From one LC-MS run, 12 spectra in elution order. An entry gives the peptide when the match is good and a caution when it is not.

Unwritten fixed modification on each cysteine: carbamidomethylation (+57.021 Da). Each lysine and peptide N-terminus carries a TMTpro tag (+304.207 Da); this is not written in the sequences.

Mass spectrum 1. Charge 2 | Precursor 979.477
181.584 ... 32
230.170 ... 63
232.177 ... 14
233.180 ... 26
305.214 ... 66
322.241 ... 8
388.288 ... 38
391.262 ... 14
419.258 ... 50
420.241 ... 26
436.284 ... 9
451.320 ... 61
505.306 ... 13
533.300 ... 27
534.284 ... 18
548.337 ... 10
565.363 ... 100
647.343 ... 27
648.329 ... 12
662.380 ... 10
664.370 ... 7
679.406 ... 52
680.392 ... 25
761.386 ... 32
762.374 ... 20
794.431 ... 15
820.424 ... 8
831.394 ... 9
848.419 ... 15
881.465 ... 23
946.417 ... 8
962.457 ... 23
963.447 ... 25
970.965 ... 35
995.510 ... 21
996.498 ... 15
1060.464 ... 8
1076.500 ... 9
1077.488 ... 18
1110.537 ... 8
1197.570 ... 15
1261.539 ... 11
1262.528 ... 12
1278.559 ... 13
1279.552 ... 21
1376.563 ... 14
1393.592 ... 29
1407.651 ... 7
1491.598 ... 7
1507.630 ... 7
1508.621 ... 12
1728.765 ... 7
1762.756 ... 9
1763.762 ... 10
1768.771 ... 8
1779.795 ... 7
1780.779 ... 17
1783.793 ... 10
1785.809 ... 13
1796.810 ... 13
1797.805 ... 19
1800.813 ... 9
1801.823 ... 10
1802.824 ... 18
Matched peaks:
mz,ion
451.32,y(1)+ +K
565.36,y(2)+ +N
679.41,y(3)+ +N
794.43,y(4)+ +D
881.47,y(5)+ +S
995.51,y(6)+ +N
1110.54,y(7)+ +N[Deamidated]
1197.57,y(8)+ +S
419.26,b(1)+ +N
533.30,b(2)+ +N
647.34,b(3)+ +N
761.39,b(4)+ +N
848.42,b(5)+ +S
963.45,b(6)+ +N[Deamidated]
1077.49,b(7)+ +N
1279.55,b(9)+ +SD
1393.59,b(10)+ +N
1507.63,b(11)+ +N
548.34,y(2)-NH3+
662.38,y(3)-NH3+
1407.65,y(10)-H2O+
831.39,b(5)-NH3+
946.42,b(6)-NH3+
1060.46,b(7)-NH3+
1261.54,b(9)-H2O+
1262.53,b(9)-NH3+
1376.56,b(10)-NH3+
391.26,a(1)+
505.31,a(2)+
820.42,a(5)+
970.97,prec-NH3++
305.21,intact tag
1508.62,b(11)+ isotope
Best hit: NNNNSN[Deamidated]NSDNNK
Estimated confidence: 90%
Could also be: NNNNSNN[Deamidated]SDNNK 5%
Too few site-determining ions to place the modification firmly.
Formula: C64[13C]14H126N22[15N]4O32 | Share of listed intensity explained: 60% | Taxon: Plasmodium falciparum | Order not fixed by the main ion series: none

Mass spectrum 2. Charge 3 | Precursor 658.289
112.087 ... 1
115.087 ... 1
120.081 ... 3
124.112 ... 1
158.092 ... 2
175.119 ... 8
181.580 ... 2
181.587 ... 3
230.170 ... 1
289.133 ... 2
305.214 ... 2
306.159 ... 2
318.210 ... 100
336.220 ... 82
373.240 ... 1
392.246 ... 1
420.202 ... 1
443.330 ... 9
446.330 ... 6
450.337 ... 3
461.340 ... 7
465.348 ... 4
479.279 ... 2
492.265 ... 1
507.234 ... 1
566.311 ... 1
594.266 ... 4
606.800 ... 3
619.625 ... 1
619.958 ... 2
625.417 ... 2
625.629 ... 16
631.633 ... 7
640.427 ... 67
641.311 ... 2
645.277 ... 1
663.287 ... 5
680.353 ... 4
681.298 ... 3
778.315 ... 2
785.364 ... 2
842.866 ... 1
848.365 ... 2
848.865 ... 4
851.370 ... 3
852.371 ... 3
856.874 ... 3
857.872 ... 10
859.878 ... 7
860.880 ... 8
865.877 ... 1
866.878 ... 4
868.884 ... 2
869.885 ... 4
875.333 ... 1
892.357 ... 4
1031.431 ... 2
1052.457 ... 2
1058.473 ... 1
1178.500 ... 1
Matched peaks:
mz,ion
175.12,y(1)+ +R
306.16,y(2)+ +M
420.20,y(3)+ +N
507.23,y(4)+ +S
594.27,y(5)+ +S
392.25,b(1)+ +S
479.28,b(2)+ +S
566.31,b(3)+ +S
680.35,b(4)+ +N
492.27,b(6)++ +FR
606.80,b(8)++ +ND
158.09,y(1)-NH3+
289.13,y(2)-NH3+
663.29,y(6)-H3PO4+
778.32,y(7)-H3PO4+
892.36,y(8)-H3PO4+
641.31,b(9)-H3PO4++
681.30,b(9)-H2O++
785.36,b(12)-H3PO4++
625.63,prec-H3PO4+++
112.09,Imm-R-NH3
120.08,Imm-F
305.21,intact tag
Best hit: SSSNFRNDS[Phospho]SSNMR
Estimated confidence: 98%
Could also be: -
Formula: C68[13C]7H123N24[15N]2O32PS | Share of listed intensity explained: 17% | Taxon: Plasmodium falciparum | Order not fixed by the main ion series: F5-R6, N7-D8

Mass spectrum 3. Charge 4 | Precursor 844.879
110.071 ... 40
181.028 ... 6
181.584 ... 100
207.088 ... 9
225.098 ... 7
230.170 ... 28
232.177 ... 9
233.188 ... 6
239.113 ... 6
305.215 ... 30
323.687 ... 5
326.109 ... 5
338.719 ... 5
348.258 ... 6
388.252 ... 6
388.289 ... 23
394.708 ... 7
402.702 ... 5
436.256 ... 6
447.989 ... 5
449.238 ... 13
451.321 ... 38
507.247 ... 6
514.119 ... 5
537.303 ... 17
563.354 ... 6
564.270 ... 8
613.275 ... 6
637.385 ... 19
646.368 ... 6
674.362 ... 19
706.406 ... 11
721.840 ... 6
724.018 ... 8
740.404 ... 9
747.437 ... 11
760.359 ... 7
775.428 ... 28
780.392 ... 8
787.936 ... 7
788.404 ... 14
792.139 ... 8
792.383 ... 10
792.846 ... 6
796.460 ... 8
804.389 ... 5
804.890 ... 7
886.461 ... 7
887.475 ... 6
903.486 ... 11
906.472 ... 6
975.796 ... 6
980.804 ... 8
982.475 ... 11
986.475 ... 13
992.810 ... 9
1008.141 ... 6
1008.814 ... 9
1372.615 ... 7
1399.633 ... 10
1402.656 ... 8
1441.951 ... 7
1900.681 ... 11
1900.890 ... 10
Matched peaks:
mz,ion
451.32,y(1)+ +K
637.39,y(3)+ +GE
804.39,y(4)+ +S[Phospho]
436.26,b(1)+ +M
537.30,b(2)+ +T
674.36,b(3)+ +H
788.40,b(4)+ +N
394.71,b(4)++
706.41,y(4)-H3PO4+
646.37,a(3)+
110.07,Imm-H
305.22,intact tag
Best hit: MTHNHS[Phospho]N[Deamidated]NNNDNM[Oxidation]KQSS[Phospho]GEK
Estimated confidence: 15%
Could also be: MTHNHS[Phospho]NNNN[Deamidated]DNM[Oxidation]KQSS[Phospho]GEK 15%; MTHNHSNNNNDNM[Oxidation]KQS[Phospho]S[Phospho]GEK isolated at M+1 15%; MTHNHS[Phospho]NNNNDN[Deamidated]M[Oxidation]KQSS[Phospho]GEK 10%

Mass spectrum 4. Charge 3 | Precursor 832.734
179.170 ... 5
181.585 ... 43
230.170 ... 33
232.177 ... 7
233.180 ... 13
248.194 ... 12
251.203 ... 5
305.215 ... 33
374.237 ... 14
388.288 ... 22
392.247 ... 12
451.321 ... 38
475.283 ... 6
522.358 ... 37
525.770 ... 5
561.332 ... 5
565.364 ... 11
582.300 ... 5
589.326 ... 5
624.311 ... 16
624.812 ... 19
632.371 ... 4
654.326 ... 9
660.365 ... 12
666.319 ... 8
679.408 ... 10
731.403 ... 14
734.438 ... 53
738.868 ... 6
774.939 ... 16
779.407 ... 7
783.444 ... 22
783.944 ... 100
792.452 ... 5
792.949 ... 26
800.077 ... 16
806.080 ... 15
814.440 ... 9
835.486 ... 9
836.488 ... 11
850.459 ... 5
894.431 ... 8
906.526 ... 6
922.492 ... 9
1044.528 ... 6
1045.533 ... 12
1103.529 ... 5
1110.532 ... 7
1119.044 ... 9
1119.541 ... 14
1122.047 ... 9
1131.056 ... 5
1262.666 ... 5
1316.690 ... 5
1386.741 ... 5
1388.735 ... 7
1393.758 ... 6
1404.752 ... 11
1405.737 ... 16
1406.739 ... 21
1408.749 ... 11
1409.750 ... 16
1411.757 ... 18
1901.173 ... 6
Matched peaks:
mz,ion
451.32,y(1)+ +K
565.36,y(2)+ +N
679.41,y(3)+ +N
922.49,y(5)+ +NE
392.25,b(1)+ +S
666.32,b(3)+ +CN
779.41,b(4)+ +I
894.43,b(5)+ +D
525.77,b(6)++ +R
624.31,b(8)-H3PO4++
305.22,intact tag
624.81,b(8)-H3PO4++ isotope
Best hit: SCNIDRNT[Phospho]IDNENNK isolated at M+1
Estimated confidence: 90%
Could also be: -
Formula: C85[13C]14H166N27[15N]4O39PS | Share of listed intensity explained: 19% | Taxon: Plasmodium falciparum | Order not fixed by the main ion series: C2-N3, N7-D10, N11-E12

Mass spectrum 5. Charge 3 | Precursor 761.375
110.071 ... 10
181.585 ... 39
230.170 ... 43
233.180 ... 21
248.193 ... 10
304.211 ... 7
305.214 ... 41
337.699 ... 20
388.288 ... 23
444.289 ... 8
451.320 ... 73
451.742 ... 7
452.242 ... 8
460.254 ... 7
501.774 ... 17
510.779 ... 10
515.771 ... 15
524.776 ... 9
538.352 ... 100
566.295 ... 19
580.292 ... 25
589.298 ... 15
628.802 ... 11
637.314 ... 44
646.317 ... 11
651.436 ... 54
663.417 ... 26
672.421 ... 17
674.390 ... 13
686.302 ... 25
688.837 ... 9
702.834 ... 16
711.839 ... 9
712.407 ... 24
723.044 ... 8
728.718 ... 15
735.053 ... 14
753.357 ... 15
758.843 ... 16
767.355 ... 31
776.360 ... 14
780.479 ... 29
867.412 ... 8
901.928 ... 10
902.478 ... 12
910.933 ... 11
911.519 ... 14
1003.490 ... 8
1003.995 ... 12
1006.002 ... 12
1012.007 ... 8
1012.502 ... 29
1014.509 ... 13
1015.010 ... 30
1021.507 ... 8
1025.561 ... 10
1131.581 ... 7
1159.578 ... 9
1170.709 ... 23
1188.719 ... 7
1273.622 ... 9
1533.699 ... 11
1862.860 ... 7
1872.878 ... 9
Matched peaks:
mz,ion
451.32,y(1)+ +K
538.35,y(2)+ +S
651.44,y(3)+ +I
780.48,y(4)+ +E
911.52,y(5)+ +M
1025.56,y(6)+ +N
686.30,b(9)++
674.39,b(4)-H3PO4+
337.70,b(4)-H3PO4++
902.48,b(6)-H3PO4+
451.74,b(6)-H3PO4++
515.77,b(7)-H3PO4++
1159.58,b(8)-H3PO4+
580.29,b(8)-H3PO4++
1273.62,b(9)-H3PO4+
637.31,b(9)-H3PO4++
702.83,b(10)-H3PO4++
1533.70,b(11)-H3PO4+
767.36,b(11)-H3PO4++
867.41,b(13)-H3PO4++
728.72,prec-H3PO4+++
305.21,intact tag
Best hit: RSGS[Phospho]NNQENMEISK
Estimated confidence: 85%
Could also be: RS[Phospho]GSNNQENMEISK 10%
Too few site-determining ions to place the modification firmly.
Formula: C77[13C]14H155N24[15N]4O35PS | Share of listed intensity explained: 49% | Taxon: Plasmodium falciparum | Order not fixed by the main ion series: R1-E8

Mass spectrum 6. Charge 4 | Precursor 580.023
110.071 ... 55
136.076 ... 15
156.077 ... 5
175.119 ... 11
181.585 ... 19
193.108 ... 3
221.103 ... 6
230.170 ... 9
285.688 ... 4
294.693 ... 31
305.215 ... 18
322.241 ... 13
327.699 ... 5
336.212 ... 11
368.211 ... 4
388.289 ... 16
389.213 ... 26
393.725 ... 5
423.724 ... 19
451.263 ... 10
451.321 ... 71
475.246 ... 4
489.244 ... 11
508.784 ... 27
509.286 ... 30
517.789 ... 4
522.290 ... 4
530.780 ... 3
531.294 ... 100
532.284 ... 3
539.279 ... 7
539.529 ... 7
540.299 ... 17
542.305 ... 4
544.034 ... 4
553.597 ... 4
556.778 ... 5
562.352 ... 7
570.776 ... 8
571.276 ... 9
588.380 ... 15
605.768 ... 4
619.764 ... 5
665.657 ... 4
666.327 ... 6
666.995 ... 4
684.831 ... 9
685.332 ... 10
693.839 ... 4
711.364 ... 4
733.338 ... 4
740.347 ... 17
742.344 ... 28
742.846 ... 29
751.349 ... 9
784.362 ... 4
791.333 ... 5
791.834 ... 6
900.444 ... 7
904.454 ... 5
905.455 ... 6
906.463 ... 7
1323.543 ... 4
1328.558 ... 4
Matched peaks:
mz,ion
451.32,y(1)+ +K
588.38,y(2)+ +H
294.69,y(2)++
368.21,y(3)++ +M[Oxidation]
389.21,b(4)++
619.76,b(7)++ +S[Phospho]MY
791.33,b(10)++ +LDD
336.21,y(3)-CH4SO++
530.78,y(6)-H2O++
423.72,b(5)-H3PO4++
489.24,b(6)-H3PO4++
570.78,b(7)-H3PO4++
684.83,b(9)-H3PO4++
742.34,b(10)-H3PO4++
110.07,Imm-H
136.08,Imm-Y
305.22,intact tag
571.28,b(7)-H3PO4++ isotope
685.33,b(9)-H3PO4++ isotope
742.85,b(10)-H3PO4++ isotope
791.83,b(10)++ isotope
Best hit: NRSDS[Phospho]MYLDDM[Oxidation]HK isolated at M+1
Estimated confidence: 45%
Could also be: -

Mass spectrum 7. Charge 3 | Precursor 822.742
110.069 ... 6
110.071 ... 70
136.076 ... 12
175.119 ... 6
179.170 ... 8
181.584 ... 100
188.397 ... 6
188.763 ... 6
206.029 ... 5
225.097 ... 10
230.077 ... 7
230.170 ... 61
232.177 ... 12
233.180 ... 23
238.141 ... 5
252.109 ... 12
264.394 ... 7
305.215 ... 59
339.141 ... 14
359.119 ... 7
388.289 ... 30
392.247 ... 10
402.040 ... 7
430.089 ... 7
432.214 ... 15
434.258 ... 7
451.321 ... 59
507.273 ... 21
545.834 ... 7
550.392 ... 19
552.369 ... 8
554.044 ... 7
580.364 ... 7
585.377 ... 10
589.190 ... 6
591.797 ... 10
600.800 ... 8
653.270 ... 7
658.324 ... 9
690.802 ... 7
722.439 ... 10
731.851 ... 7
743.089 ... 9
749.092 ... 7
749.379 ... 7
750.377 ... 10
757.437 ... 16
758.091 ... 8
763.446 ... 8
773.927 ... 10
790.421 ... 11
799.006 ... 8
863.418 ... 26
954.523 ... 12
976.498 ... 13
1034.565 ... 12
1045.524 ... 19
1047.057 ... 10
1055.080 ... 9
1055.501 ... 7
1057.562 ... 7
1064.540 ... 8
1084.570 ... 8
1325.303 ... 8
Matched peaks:
mz,ion
451.32,y(1)+ +K
550.39,y(2)+ +V
722.44,y(4)+ +GD
392.25,b(1)+ +S
507.27,b(2)+ +D
749.38,b(4)+ +QN
863.42,b(5)+ +N
976.50,b(6)+ +I
600.80,b(8)++ +SH
954.52,y(6)-H3PO4+
1045.52,b(7)-H2O+
591.80,b(8)-H2O++
339.14,SHN internal
110.07,Imm-H
136.08,Imm-Y
305.22,intact tag
750.38,b(4)+ isotope
Best hit: SDQNNISHNVS[Phospho]YGDVK isolated at M+1
Estimated confidence: 70%
Could also be: SDQNNIS[Phospho]HNVSYGDVK isolated at M+1 15%
Too few site-determining ions to place the modification firmly.
Taxon: Plasmodium falciparum

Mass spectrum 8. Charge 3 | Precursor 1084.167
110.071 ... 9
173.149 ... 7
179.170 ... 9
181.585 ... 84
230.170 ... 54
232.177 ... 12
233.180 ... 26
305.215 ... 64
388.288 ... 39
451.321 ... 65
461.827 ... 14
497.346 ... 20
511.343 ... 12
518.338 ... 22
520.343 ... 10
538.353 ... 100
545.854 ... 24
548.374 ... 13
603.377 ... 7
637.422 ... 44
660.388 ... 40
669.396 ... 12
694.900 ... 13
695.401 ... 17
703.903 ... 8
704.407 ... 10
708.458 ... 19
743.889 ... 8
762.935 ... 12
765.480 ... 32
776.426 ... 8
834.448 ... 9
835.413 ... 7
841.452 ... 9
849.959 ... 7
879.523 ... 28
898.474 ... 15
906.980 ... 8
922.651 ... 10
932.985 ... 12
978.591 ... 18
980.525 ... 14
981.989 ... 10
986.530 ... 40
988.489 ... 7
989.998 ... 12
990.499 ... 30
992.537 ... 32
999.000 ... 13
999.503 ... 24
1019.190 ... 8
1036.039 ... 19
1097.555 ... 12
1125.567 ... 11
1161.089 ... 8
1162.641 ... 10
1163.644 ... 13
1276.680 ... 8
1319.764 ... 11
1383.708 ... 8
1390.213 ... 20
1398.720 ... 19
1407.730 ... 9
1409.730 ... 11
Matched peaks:
mz,ion
451.32,y(1)+ +K
538.35,y(2)+ +S
637.42,y(3)+ +V
708.46,y(4)+ +A
765.48,y(5)+ +G
879.52,y(6)+ +N
978.59,y(7)+ +V
518.34,b(2)+ +GR
511.34,b(4)++ +KA
520.34,y(2)-H2O+
1162.64,y(9)-H3PO4+
1276.68,y(10)-H3PO4+
545.85,b(5)-H3PO4++
1319.76,b(7)-H3PO4+
660.39,b(7)-H3PO4++
743.89,b(8)-H3PO4++
922.65,a(3)+
305.22,intact tag
1163.64,y(9)-H3PO4+ isotope
Best hit: GRKAS[Phospho]NDS[Phospho]YENS[Phospho]DVNGAVSK
Estimated confidence: 70%
Could also be: GRKAS[Phospho]NDSY[Phospho]ENS[Phospho]DVNGAVSK 25%; GRKAS[Phospho]NDS[Phospho]Y[Phospho]ENSDVNGAVSK 5%
Too few site-determining ions to place the modification firmly.
Taxon: Plasmodium falciparum

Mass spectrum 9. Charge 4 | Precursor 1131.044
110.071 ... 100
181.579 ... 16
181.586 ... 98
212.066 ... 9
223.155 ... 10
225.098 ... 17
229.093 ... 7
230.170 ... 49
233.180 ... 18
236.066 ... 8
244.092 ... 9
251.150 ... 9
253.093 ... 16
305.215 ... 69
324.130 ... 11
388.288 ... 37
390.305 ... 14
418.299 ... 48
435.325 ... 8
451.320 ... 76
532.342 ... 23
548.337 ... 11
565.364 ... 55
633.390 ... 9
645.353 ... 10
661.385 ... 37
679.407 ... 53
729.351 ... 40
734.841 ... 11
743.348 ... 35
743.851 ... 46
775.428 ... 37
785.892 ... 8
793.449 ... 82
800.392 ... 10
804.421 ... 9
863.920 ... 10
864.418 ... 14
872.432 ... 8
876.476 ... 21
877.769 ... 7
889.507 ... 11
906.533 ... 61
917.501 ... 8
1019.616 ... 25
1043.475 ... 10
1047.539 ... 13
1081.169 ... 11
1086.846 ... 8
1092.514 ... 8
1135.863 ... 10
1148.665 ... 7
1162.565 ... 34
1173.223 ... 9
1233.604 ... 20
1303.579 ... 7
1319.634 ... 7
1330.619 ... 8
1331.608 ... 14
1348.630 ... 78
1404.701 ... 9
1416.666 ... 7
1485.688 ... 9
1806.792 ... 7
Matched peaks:
mz,ion
451.32,y(1)+ +K
565.36,y(2)+ +N
679.41,y(3)+ +N
793.45,y(4)+ +N
906.53,y(5)+ +I
1019.62,y(6)+ +I
1148.67,y(7)+ +E
418.30,b(1)+ +L
532.34,b(2)+ +N
661.39,b(3)+ +E
775.43,b(4)+ +N
876.48,b(5)+ +T
1047.54,b(7)+ +GN
1162.57,b(8)+ +D
1233.60,b(9)+ +A
1348.63,b(10)+ +D
1485.69,b(11)+ +H
743.35,b(11)++
863.92,b(13)++ +IQ
877.77,b(18)+++
548.34,y(2)-NH3+
889.51,y(5)-NH3+
1330.62,b(10)-H2O+
1331.61,b(10)-NH3+
734.84,b(11)-NH3++
390.31,a(1)+
633.39,a(3)+
223.16,HI-CO internal
225.10,DH-CO internal
229.09,NN internal
244.09,NE internal
251.15,HI internal
253.09,DH internal
324.13,ADH internal
110.07,Imm-H
305.22,intact tag
743.85,b(11)++ isotope
864.42,b(13)++ isotope
Best hit: LNENTGNDADHIQNEDNKMS[Phospho]SQNNEIINNNK isolated at M+1
Estimated confidence: 40%
Could also be: LNENTGNDADHIQNEDNKMSS[Phospho]QNNEIINNNK isolated at M+1 35%; LNENTGNDADHIQN[Deamidated]EDNKMS[Phospho]SQNNEIINNNK 5%; LNENTGNDADHIQ[Deamidated]NEDNKMS[Phospho]SQNNEIINNNK 5%
Taxon: Plasmodium falciparum

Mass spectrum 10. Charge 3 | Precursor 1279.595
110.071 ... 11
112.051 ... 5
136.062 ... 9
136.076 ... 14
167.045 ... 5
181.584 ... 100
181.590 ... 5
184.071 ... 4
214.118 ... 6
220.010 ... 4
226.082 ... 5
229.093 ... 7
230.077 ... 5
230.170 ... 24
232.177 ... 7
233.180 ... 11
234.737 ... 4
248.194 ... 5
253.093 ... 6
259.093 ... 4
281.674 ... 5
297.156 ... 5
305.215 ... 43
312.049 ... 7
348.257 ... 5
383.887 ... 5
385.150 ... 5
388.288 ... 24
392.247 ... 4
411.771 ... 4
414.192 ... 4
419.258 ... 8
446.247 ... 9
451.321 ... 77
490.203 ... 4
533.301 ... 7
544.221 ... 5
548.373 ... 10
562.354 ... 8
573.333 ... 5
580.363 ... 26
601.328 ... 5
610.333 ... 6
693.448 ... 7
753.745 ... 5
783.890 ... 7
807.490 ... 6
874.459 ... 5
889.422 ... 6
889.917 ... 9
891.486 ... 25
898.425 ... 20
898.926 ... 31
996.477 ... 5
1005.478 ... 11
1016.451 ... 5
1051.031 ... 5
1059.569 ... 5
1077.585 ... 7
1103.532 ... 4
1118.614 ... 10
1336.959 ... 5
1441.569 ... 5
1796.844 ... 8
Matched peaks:
mz,ion
451.32,y(1)+ +K
580.36,y(2)+ +E
693.45,y(3)+ +I
807.49,y(4)+ +N
891.49,b(5)+
446.25,b(5)++
1118.61,b(7)+ +LN
610.33,b(8)++ +T
562.35,y(2)-H2O+
1077.59,y(7)-H3PO4+
573.33,b(2)-NH3+
874.46,b(5)-NH3+
601.33,b(8)-H2O++
783.89,b(11)-H3PO4++
898.43,b(13)-H3PO4++
136.08,Imm-Y
305.22,intact tag
898.93,b(13)-H3PO4++ isotope
Best hit: REVSDLNTYS[Phospho]DNDVNVNINNS[Phospho]SNNIEK isolated at M+1
Estimated confidence: 30%
Could also be: REVSDLNTYS[Phospho]DNDVNVNINNSS[Phospho]NNIEK isolated at M+1 25%; REVSDLNT[Phospho]YSDNDVNVNINNS[Phospho]SNNIEK isolated at M+1 15%; REVSDLNT[Phospho]YSDNDVNVNINNSS[Phospho]NNIEK isolated at M+1 15%
Too few site-determining ions to place the modification firmly.
Taxon: Plasmodium falciparum

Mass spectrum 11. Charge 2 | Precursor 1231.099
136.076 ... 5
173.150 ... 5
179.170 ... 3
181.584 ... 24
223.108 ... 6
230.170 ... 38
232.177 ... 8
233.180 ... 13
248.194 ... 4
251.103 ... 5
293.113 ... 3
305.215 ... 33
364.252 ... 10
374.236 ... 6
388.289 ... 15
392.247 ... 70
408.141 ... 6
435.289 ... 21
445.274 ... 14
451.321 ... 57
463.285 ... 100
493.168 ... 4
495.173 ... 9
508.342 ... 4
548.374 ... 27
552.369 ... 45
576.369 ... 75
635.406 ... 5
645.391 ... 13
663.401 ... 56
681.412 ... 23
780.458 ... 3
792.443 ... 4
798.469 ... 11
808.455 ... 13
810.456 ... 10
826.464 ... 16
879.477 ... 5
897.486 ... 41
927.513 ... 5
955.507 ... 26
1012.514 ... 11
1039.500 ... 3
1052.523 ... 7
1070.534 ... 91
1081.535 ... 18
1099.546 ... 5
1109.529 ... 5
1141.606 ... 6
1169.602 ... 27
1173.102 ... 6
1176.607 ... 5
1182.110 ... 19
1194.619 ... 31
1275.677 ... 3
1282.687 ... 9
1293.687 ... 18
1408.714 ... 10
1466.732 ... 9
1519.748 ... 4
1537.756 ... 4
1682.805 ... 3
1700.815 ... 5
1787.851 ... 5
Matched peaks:
mz,ion
451.32,y(1)+ +K
552.37,y(2)+ +T
681.41,y(3)+ +E
810.46,y(4)+ +E
897.49,y(5)+ +S
1012.51,y(6)+ +D
392.25,b(1)+ +S
463.29,b(2)+ +A
576.37,b(3)+ +I
663.40,b(4)+ +S
826.46,b(5)+ +Y
955.51,b(6)+ +E
1070.53,b(7)+ +D
1169.60,b(8)+ +V
1282.69,b(9)+ +L
792.44,y(4)-H2O+
879.48,y(5)-H2O+
1081.54,y(7)-H3PO4+
1194.62,y(8)-H3PO4+
1293.69,y(9)-H3PO4+
1408.71,y(10)-H3PO4+
1537.76,y(11)-H3PO4+
1700.82,y(12)-H3PO4+
1787.85,y(13)-H3PO4+
445.27,b(2)-H2O+
645.39,b(4)-H2O+
808.46,b(5)-H2O+
1052.52,b(7)-H2O+
1466.73,b(11)-H3PO4+
1682.81,b(13)-H3PO4+
364.25,a(1)+
435.29,a(2)+
548.37,a(3)+
635.41,a(4)+
798.47,a(5)+
927.51,a(6)+
1141.61,a(8)+
1182.11,prec-H3PO4++
223.11,SY-CO internal
251.10,SY internal
293.11,YE internal
408.14,YED internal
495.17,SYED internal
136.08,Imm-Y
305.22,intact tag
Best hit: SAISYEDVLS[Phospho]DSEETK
Estimated confidence: 99%
Could also be: -
Formula: C90[13C]14H168N19[15N]4O42P | Share of listed intensity explained: 86% | Taxon: Plasmodium falciparum | Order not fixed by the main ion series: none

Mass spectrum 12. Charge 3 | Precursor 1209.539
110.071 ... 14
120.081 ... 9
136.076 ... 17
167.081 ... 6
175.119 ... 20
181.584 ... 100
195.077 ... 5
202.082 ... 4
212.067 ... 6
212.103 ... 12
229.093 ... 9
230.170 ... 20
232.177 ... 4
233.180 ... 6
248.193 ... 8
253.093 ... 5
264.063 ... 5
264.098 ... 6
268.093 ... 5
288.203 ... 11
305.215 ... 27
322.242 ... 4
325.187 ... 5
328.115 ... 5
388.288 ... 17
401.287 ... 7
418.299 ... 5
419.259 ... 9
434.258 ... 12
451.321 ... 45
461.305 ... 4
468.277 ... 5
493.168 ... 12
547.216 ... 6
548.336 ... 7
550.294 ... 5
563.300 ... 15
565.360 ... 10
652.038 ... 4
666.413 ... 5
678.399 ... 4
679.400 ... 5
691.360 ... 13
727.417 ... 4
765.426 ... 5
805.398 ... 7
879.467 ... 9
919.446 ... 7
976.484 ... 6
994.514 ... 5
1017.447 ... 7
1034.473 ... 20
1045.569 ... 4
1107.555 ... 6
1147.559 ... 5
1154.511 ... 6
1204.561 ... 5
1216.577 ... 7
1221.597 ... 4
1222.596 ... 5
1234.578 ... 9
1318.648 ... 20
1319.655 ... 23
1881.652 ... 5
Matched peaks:
mz,ion
175.12,y(1)+ +R
288.20,y(2)+ +L
401.29,y(3)+ +I
678.40,y(5)+ +NY
765.43,y(6)+ +S
879.47,y(7)+ +N
1107.56,y(9)+ +NN
1221.60,y(10)+ +N
1318.65,y(11)+ +P
434.26,b(1)+ +E
563.30,b(2)+ +E
691.36,b(3)+ +Q
805.40,b(4)+ +N
919.45,b(5)+ +N
1034.47,b(6)+ +D
1147.56,b(7)+ +L
1234.58,b(8)+ +S
976.48,y(8)-NH3+
1204.56,y(10)-NH3+
1017.45,b(6)-NH3+
1216.58,b(8)-H2O+
120.08,Imm-F
136.08,Imm-Y
305.22,intact tag
679.40,y(5)+ isotope
1222.60,y(10)+ isotope
1319.66,y(11)+ isotope
Best hit: EEQNNDLSVFSSNEES[Phospho]NPNNNNSNYILR isolated at M+1
Estimated confidence: 30%
Could also be: EEQNNDLSVFS[Phospho]SNEESNPNNNNSNYILR isolated at M+1 25%; EEQNNDLSVFSS[Phospho]NEESNPNNNNSNYILR isolated at M+1 25%; EEQNNDLS[Phospho]VFSSNEESNPNNNNSNYILR isolated at M+1 10%
Too few site-determining ions to place the modification firmly.
Taxon: Plasmodium falciparum

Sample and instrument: Sampled organism(s): Plasmodium falciparum 3D7. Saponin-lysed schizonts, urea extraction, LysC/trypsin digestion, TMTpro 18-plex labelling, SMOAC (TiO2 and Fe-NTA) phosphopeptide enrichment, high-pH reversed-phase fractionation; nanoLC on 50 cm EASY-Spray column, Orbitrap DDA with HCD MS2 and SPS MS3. Conditions of this sample: strain: 3D7; material: schizonts; treatment: compound 2 for 2 h then washout for 15 min; extract: phosphopeptides (SMOAC TiO2 and Fe-NTA), high pH reversed-phase fraction; tmt mix: PKG-GFP control, pkg T695A and pkg T695E lines (rapamycin treated), 3 biological x 2 technical replicates; fraction: 4. Proteolytic enzyme: trypsin. Which instrument and fragmentation? Orbitrap Eclipse and HCD.